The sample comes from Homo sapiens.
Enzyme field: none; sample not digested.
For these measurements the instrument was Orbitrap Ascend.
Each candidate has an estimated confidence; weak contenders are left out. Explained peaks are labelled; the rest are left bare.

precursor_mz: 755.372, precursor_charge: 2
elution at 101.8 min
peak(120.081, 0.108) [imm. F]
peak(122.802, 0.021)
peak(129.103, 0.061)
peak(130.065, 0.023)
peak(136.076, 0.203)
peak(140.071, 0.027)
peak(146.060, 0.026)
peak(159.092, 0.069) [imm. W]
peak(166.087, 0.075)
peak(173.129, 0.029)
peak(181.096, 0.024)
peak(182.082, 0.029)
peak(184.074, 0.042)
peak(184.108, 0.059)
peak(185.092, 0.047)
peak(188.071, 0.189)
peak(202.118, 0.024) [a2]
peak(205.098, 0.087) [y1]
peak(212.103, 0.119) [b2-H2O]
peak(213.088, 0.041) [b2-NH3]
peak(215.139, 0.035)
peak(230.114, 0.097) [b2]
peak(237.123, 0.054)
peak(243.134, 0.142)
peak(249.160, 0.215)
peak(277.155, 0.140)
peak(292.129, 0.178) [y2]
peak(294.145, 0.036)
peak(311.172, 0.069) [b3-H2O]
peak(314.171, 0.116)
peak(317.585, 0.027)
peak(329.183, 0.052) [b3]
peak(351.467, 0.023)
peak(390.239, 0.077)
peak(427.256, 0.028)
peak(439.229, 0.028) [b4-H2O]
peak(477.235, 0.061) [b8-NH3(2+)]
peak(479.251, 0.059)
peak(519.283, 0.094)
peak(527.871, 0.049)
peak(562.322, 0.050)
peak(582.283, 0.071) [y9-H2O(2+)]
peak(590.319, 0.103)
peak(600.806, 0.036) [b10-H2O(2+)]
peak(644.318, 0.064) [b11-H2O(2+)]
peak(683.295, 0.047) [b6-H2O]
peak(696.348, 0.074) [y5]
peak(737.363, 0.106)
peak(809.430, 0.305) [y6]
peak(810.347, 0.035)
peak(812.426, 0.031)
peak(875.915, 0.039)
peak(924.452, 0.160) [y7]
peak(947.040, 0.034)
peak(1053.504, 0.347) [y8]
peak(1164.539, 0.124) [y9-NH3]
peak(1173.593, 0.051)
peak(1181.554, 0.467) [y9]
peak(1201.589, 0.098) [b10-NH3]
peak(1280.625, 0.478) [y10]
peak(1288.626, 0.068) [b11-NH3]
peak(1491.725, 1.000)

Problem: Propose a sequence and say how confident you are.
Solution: QTVQEDLRTFSW
Match confidence: 99%
Alternative assignments: none

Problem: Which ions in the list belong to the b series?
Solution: b2 and b3.